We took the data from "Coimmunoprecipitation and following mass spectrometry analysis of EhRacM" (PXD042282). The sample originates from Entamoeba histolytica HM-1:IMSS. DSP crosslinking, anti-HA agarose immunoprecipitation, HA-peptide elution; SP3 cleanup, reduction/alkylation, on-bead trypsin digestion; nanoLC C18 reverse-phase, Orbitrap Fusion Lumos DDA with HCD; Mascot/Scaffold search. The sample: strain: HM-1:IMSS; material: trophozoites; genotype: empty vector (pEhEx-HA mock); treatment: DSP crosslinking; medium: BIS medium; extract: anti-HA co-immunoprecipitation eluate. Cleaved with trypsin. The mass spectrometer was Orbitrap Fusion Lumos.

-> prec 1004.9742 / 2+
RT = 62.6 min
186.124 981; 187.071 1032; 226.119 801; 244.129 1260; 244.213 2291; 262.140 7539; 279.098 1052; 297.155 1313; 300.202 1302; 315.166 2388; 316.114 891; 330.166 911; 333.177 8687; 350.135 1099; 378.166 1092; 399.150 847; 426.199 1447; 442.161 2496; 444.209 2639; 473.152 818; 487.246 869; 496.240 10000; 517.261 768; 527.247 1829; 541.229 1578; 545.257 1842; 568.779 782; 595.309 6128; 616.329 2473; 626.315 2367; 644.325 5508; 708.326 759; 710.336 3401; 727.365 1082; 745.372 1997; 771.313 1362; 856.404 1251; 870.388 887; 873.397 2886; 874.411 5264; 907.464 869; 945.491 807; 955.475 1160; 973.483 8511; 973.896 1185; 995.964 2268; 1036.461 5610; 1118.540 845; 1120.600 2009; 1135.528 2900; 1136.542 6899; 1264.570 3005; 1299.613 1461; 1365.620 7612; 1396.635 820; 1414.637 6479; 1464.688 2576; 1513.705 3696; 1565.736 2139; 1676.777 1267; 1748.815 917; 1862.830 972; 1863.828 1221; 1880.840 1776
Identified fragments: 186.124 (b2) | 187.071 (internal GE) | 244.129 (y2-H2O) | 262.140 (y2) | 279.098 (internal YD) | 297.155 (b3-H2O) | 315.166 (b3) | 316.114 (internal GEE) | 330.166 (internal ETV) | 333.177 (y3) | 350.135 (internal YAD) | 378.166 (internal YDV) | 426.199 (b4-H2O) | 442.161 (internal YYD) | 444.209 (b4) | 487.246 (b9++) | 496.240 (y4) | 517.261 (a5) | 527.247 (b5-H2O) | 541.229 (internal VYYD) | 545.257 (b5) | 568.779 (b10++) | 595.309 (y5) | 616.329 (a6) | 626.315 (b6-H2O) | 644.325 (b6) | 710.336 (y6) | 727.365 (b7-H2O) | 745.372 (b7) | 856.404 (b8-H2O) | 873.397 (y7) | 874.411 (b8) | 945.491 (a9) | 955.475 (b9-H2O) | 973.483 (b9) | 995.964 (precursor-H2O++) | 1036.461 (y8) | 1118.540 (b10-H2O) | 1135.528 (y9) | 1136.542 (b10) | 1264.570 (y10) | 1299.613 (b11) | 1365.620 (y11) | 1396.635 (b12-H2O) | 1414.637 (b12) | 1464.688 (y12) | 1513.705 (b13) | 1565.736 (y13) | 1676.777 (b14) | 1862.830 (b16) | 1863.828 (y16-NH3) | 1880.840 (y16)
Peptide: KGEETVTEVYYDVYADK, 0.99
Calculated monoisotopic mass: 2007.9313 Da | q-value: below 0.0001